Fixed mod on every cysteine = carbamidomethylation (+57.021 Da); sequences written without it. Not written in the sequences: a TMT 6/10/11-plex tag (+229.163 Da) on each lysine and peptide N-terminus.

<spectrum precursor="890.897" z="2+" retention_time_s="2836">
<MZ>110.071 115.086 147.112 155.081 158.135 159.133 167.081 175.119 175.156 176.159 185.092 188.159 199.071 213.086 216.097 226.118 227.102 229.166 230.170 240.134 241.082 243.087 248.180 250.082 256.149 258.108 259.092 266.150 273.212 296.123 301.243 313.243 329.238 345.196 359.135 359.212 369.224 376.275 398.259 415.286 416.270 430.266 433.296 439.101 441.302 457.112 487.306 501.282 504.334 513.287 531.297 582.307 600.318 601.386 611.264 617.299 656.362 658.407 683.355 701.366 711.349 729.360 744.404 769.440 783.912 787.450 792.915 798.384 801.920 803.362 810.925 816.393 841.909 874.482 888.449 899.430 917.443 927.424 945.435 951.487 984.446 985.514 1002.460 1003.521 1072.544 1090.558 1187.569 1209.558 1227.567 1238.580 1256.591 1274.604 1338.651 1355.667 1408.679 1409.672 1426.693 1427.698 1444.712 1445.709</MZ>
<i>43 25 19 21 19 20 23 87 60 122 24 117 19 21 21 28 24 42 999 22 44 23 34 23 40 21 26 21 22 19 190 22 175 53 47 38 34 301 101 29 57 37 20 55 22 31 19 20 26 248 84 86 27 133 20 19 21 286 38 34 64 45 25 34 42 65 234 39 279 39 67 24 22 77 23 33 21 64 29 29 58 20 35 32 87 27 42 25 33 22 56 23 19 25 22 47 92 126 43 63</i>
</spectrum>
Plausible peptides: {"VS(ph)DSES(ph)EGPQK": 0.65, "VS(ph)DS(ph)ESEGPQK": 0.30}
Protein match: Protein IWS1 homolog (IWS1, Q96ST2)
Organism: Homo sapiens
Annotation, taking the likeliest candidate: 230.170 (cleaved tag) | 376.275 (y1) | 658.407 (y4) | 513.287 (b3-98) | 301.243 (a1) | 329.238 (b1) | 601.386 (y3) | 398.259 (b2-98) | 1072.544 (y8-98) | 787.450 (y5) | 729.360 (b5-98) | 1187.569 (y9-98) | 769.440 (y5-18) | 600.318 (b4-98) | 504.334 (y2) | 841.909 (parent-98^2+) | 985.514 (y7-98) | 611.264 (b3) | 487.306 (y2-17)

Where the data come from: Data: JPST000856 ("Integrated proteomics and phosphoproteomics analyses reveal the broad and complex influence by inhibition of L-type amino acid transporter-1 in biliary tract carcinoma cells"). The biological material was derived from Homo sapiens. Sample details: strain: KKU-100; material: biliary tract cancer cells; extract: IMAC phosphopeptide enrichment. The digesting enzyme was trypsin. The data come from Q Exactive.